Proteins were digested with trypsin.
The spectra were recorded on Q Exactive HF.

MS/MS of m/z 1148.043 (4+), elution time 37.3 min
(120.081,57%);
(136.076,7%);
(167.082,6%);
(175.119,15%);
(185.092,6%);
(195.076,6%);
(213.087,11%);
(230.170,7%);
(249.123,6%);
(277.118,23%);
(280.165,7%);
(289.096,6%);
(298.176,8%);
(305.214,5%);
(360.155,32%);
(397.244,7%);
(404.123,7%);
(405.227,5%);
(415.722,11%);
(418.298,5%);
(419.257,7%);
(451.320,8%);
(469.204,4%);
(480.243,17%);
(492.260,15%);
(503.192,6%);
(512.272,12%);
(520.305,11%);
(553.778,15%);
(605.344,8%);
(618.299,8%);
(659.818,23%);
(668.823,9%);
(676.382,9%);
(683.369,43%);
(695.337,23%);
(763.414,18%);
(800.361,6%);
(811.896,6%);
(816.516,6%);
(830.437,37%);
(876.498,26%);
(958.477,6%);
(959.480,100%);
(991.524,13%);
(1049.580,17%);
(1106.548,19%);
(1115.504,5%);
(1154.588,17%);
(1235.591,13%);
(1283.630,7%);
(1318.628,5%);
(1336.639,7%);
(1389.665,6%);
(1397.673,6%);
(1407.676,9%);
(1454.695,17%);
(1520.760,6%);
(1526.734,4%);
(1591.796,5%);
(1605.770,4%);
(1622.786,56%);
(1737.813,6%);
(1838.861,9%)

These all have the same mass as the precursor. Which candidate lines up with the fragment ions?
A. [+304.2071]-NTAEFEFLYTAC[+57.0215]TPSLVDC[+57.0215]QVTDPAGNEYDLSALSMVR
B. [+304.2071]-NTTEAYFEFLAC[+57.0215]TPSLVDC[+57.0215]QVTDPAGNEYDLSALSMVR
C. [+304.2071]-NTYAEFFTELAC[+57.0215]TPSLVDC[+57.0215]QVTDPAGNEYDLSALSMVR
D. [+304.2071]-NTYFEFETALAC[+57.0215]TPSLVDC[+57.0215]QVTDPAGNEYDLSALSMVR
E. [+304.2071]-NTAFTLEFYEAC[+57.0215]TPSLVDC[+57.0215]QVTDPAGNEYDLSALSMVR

Choice D, [+304.2071]-NTYFEFETALAC[+57.0215]TPSLVDC[+57.0215]QVTDPAGNEYDLSALSMVR. The matched b and y ions number 20 for A, 21 for B, 22 for C, 27 for D and 20 for E.

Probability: 0.99
Peak labels: 120.081 [imm F]; 136.076 [imm Y]; 167.082 [internal-PS-18]; 175.119 [y1]; 185.092 [internal-PS]; 213.087 [internal-DP]; 249.123 [internal-FE-28]; 277.118 [internal-FE]; 280.165 [internal-PSL-18]; 289.096 [internal-C[+57.0215]Q]; 298.176 [internal-PSL]; 305.214 [intact tag]; 397.244 [internal-PSLV]; 404.123 [internal-DC[+57.0215]Q]; 405.227 [y3]; 419.257 [b1]; 469.204 [internal-PAGNE]; 492.260 [y4]; 503.192 [internal-VDC[+57.0215]Q]; 512.272 [internal-PSLVD]; 520.305 [b2]; 605.344 [y5]; 676.382 [y6]; 683.369 [b3]; 763.414 [y7]; 811.896 [y15(2+)]; 830.437 [b4]; 876.498 [y8]; 959.480 [b5]; 991.524 [y9]; 1106.548 [b6]; 1154.588 [y10]; 1235.591 [b7]; 1283.630 [y11]; 1318.628 [b8-18]; 1336.639 [b8]; 1389.665 [b9-18]; 1397.673 [y12]; 1407.676 [b9]; 1454.695 [y13]; 1520.760 [b10]; 1591.796 [b11]; 1605.770 [y15-17]; 1622.786 [y15]; 1737.813 [y16]; 1838.861 [y17]